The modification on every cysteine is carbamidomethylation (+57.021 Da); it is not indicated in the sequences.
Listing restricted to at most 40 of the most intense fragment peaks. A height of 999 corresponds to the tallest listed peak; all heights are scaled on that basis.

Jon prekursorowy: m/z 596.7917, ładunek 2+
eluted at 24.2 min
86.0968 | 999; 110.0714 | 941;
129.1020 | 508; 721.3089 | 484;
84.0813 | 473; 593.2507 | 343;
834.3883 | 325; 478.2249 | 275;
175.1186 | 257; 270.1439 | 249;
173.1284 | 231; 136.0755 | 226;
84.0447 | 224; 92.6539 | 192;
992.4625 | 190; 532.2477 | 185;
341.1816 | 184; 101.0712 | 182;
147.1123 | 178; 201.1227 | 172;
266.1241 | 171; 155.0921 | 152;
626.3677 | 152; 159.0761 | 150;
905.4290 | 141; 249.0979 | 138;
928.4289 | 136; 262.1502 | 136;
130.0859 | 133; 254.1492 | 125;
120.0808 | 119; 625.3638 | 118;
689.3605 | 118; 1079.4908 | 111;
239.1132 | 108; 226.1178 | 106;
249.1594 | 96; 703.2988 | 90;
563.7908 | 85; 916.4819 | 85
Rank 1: LSSALQDSESR
Confidence: 0.99
Modified residues: none; Elemental formula: C47H81N15O21; Calculated mass: 1191.5731 Da; Error: -3.6 ppm; Explained intensity: 51%; From protein: peptidylprolyl isomerase (FKBP15, A0A671YV90); Position in protein: 766-776; Species: Sparus aurata; Observed mass: 1191.569 Da; Order not fixed by the main ion series: S8-E9
Marked peaks: 84.0447 [Imm-E-H2O]; 86.0968 [Imm-L/I]; 101.0712 [Imm-Q]; 159.0761 [internal SA]; 173.1284 [a2]; 175.1186 [y1]; 201.1227 [b2]; 262.1502 [y2]; 270.1439 [b3-H2O]; 341.1816 [b4-H2O]; 478.2249 [y4]; 593.2507 [y5]; 703.2988 [y6-H2O]; 721.3089 [y6]; 834.3883 [y7]; 905.4290 [y8]; 992.4625 [y9]; 1079.4908 [y10]

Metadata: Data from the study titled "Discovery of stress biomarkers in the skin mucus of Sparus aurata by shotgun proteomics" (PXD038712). The sample originates from Sparus aurata. Experimental condition: material: skin mucus; treatment: hypoxia. Proteins were proteolysed with trypsin. Measurements were performed with Q Exactive as the instrument.